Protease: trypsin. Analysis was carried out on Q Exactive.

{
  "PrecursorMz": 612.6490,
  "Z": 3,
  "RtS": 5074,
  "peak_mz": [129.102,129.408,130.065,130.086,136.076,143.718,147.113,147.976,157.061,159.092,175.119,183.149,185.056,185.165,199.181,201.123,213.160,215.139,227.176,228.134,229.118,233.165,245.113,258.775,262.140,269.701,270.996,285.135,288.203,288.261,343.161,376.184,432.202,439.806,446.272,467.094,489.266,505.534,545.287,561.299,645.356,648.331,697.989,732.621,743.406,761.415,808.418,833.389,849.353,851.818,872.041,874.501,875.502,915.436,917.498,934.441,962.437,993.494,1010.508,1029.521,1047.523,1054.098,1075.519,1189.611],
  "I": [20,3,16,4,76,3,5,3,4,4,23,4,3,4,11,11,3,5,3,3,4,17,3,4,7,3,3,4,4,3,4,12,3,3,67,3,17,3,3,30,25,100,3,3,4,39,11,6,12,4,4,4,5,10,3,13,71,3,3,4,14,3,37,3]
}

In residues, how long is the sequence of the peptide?
The peptide is 15 residues long.

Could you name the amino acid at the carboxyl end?
Arginine, R.

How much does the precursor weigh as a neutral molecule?
Multiplying (m/z − 1.00728) by 3 gives a neutral mass of 1834.925 Da.

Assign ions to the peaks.
* 159.092 = immonium W
* 175.119 = y_1
* 199.181 = int. LL-CO
* 201.123 = int. LS
* 215.139 = int. TL
* 227.176 = int. LL
* 233.165 = a_2
* 288.203 = y_2
* 376.184 = b_3
* 446.272 = y_4
* 561.299 = y_5
* 648.331 = y_6
* 743.406 = y_7-H2O
* 761.415 = y_7
* 833.389 = b_6
* 874.501 = y_8
* 875.502 = y_8+i
* 934.441 = a_7
* 962.437 = b_7
* 1047.523 = a_8
* 1075.519 = b_8
* 1189.611 = y_10

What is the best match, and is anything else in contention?
IFDRDWELLSDGTLR
Conf.: 0.99